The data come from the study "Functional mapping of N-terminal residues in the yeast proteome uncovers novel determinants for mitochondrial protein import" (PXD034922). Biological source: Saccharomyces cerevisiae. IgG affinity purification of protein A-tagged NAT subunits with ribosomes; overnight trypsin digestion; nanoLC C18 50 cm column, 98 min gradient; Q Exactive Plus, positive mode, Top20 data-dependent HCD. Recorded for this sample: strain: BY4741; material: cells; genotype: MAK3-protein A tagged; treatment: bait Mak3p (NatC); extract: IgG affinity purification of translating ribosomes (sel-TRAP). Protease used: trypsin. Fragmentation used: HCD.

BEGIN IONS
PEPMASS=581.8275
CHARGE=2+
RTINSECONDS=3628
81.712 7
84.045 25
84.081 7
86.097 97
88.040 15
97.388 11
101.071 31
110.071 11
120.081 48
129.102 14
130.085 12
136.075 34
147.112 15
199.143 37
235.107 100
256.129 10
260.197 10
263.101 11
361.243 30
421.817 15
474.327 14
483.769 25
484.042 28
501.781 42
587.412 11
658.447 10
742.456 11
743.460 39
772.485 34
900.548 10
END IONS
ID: DFQNALLTIK
Reliability: 99%
Mods: none; Molecular formula: C53H87N13O16; Calculated monoisotopic mass: 1161.6394 Da; Bonds covered: 8 of 9; Protein match: Probable 26S proteasome subunit YTA6 (YTA6, P40328); Location: 722-731; Species: Saccharomyces cerevisiae; Observed mass: 1161.640 Da; Order not shown by the fragments: D1-F2
Ion assignments: 84.045: immonium Q-NH3 | 84.081: immonium K-NH3 | 86.097: immonium L/I | 88.040: a1 | 101.071: immonium Q | 120.081: immonium F | 129.102: y1-H2O | 130.085: y1-NH3 | 147.112: y1 | 235.107: a2 | 260.197: y2 | 263.101: b2 | 361.243: y3 | 474.327: y4 | 587.412: y5 | 658.447: y6 | 772.485: y7 | 900.548: y8